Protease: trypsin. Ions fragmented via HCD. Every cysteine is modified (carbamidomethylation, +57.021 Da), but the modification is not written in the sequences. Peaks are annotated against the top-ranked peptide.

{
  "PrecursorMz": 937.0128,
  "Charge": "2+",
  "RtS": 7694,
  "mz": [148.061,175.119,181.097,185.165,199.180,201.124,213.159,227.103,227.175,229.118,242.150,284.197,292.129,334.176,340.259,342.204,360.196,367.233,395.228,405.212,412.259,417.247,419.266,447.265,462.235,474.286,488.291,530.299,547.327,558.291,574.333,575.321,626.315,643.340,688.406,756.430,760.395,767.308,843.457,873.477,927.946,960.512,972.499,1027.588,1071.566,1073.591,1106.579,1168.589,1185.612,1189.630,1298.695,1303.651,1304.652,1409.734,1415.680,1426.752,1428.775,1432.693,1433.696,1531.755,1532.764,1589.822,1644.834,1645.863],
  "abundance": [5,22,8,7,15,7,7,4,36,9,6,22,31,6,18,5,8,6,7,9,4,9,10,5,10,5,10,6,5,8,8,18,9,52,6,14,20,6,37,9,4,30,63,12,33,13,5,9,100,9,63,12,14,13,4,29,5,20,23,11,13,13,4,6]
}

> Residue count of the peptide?
The peptide is 16 residues long.

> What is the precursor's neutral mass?
(m/z − 1.00728) × 2 = 1872.011 Da.

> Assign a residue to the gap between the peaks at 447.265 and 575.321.
The residue matching the gap of 128.056 is glutamine (Q), residue mass 128.059.

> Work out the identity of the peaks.
y10 at 1185.61, y8 at 972.50, y11 at 1298.70, y5 at 643.34, y7 at 843.46, y9 at 1071.57, internal-YQ at 292.13, y12 at 1426.75, y1 at 175.12, b3 at 284.20, b5 at 575.32, y6 at 756.43, y12-NH3 at 1409.73, y13 at 1589.82, a4 at 419.27, internal-GIYQ at 462.24, y10-NH3 at 1168.59, y5-NH3 at 626.32, y3 at 417.25, internal-VE at 229.12, internal-IYQ at 405.21, b5-NH3 at 558.29, internal-SL at 201.12, b6 at 688.41, internal-GIY at 334.18, internal-QI at 242.15, a5 at 547.33, b4 at 447.27, internal-PE at 227.10

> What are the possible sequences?
* LGIYQINVESLPELER (90%)

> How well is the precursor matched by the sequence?
Since the calculated m/z is 937.0069, the error works out to +6.3 ppm.

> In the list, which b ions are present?
b3, b4, b5 and b6.

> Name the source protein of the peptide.
Diaminopimelate decarboxylase (lysA, Q6MM66, Bdellovibrio bacteriovorus), residues 114 to 129.

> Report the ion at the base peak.
Identity of m/z 1185.612: y10 - the last 10 residues (NVESLPELER), charge 1+.